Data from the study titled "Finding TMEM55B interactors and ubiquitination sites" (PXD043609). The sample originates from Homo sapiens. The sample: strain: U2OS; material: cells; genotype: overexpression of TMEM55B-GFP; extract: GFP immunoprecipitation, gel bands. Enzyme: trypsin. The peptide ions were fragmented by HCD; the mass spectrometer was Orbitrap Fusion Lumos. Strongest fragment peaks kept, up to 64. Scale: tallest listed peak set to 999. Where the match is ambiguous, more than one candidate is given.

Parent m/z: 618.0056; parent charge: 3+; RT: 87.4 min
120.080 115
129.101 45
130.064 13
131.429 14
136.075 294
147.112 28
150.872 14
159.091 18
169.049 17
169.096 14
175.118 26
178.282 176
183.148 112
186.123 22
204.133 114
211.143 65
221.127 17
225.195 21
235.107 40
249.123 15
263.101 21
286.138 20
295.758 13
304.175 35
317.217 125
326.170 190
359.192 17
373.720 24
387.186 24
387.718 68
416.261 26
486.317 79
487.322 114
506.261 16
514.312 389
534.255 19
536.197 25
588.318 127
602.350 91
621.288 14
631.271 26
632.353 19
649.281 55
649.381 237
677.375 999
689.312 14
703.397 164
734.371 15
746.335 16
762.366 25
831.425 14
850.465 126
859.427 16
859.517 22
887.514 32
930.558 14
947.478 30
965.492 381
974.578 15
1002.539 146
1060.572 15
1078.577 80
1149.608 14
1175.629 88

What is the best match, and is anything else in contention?
RFPLYPLDFTDGIIGK, 0.99

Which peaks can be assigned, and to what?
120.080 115 immonium F
129.101 45 y1-18
130.064 13 ?
131.429 14 ?
136.075 294 immonium Y
147.112 28 y1
150.872 14 ?
159.091 18 ?
169.049 17 ?
169.096 14 ?
175.118 26 ?
178.282 176 ?
183.148 112 PL-28 internal
186.123 22 y2-18
204.133 114 y2
211.143 65 PL internal
221.127 17 FT-28 internal
225.195 21 ?
235.107 40 DF-28 internal
249.123 15 FT internal
263.101 21 DF internal
286.138 20 DGI internal
295.758 13 ?
304.175 35 b2
317.217 125 y3
326.170 190 PLD internal
359.192 17 ?
373.720 24 ?
387.186 24 TDGI internal
387.718 68 b6(2+)
416.261 26 ?
486.317 79 a4
487.322 114 y5
506.261 16 ?
514.312 389 b4
534.255 19 ?
536.197 25 ?
588.318 127 y11(2+)
602.350 91 y6
621.288 14 ?
631.271 26 ?
632.353 19 ?
649.281 55 ?
649.381 237 a5
677.375 999 b5
689.312 14 PLDFTD internal
703.397 164 y7
734.371 15 ?
746.335 16 ?
762.366 25 ?
831.425 14 ?
850.465 126 y8
859.427 16 ?
859.517 22 a7
887.514 32 b7
930.558 14 ?
947.478 30 y9-18
965.492 381 y9
974.578 15 ?
1002.539 146 b8
1060.572 15 y10-18
1078.577 80 y10
1149.608 14 b9
1175.629 88 y11

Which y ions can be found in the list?
y1, y2, y3, y5, y6, y7, y8, y9, y10 and y11.

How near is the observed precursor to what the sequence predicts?
The computed m/z is 618.0050; the error is therefore +1.0 ppm.

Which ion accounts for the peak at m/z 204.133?
The ion observed at m/z 204.133 is y2. It represents the last 2 residues (GK), charge 1+.